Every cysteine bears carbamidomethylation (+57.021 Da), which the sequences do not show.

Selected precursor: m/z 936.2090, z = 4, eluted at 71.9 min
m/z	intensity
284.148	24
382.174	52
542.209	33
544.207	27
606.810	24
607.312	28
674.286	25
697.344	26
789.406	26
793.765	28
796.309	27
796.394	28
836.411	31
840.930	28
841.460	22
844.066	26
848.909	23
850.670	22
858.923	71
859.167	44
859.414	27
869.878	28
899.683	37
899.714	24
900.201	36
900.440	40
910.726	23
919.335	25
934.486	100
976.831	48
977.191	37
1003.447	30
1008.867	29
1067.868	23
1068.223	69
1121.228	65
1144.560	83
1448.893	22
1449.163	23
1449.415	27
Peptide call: FYACCLQYQEALSHPLALHLNPHTNMVCLLK - low
Neutral mass: 3740.807 Da
Identified fragments: {"b3": 382.174, "b4": 542.209, "y10++": 606.810, "y10++ M+1": 607.312, "y21+++": 793.765, "b21+++": 844.066, "y29+++": 1144.560}

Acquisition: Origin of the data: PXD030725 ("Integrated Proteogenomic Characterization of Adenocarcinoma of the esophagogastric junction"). Species of origin: Homo sapiens. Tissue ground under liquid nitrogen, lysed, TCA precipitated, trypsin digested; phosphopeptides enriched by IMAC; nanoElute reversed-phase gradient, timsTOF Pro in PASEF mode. The protease here was trypsin.